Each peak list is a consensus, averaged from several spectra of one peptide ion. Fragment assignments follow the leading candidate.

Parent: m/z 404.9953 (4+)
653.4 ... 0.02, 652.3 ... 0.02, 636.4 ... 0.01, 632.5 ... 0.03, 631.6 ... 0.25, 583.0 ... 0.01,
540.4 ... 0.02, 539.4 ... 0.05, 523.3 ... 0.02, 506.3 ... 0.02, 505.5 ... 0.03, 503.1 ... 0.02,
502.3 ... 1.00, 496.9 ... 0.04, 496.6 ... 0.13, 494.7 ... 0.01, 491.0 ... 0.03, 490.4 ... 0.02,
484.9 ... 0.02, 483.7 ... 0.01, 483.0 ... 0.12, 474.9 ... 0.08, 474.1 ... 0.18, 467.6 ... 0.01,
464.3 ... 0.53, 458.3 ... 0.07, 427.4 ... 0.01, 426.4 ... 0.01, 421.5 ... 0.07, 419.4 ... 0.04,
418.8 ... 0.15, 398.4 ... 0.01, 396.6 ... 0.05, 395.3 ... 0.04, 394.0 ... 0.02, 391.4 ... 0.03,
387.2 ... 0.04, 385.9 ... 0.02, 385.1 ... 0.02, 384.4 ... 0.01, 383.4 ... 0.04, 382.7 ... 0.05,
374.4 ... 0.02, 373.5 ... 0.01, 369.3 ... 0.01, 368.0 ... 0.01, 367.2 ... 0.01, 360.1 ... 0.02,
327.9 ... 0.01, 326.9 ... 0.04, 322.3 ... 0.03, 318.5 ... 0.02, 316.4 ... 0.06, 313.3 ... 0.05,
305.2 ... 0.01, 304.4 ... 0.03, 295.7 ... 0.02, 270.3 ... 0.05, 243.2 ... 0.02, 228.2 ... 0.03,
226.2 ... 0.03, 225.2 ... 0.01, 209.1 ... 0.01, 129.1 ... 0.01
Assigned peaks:
m/z 418.8: y8++
m/z 483.0: y9++ +Q
m/z 631.6: y12++ +PSI
m/z 464.3: y13+++ +K
m/z 502.3: y14+++ +N
m/z 228.2: b2 +IN
m/z 391.4: b7++
m/z 523.3: b5-NH3
Match: INKPSIQALIHGLGR
Probability: 99%
Molecular formula: C72H125N23O19; Matched intensity: 55%; Source protein: 26S proteasome regulatory subunit rpn11 (rpn11, P41878); Residues: 183-197; Species: Schizosaccharomyces pombe; Order taken from the database: P4-I6, A8-R15

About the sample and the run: Organism: Schizosaccharomyces pombe. Peptides were fragmented with CID. Fragment m/z values are accurate only to about 0.5.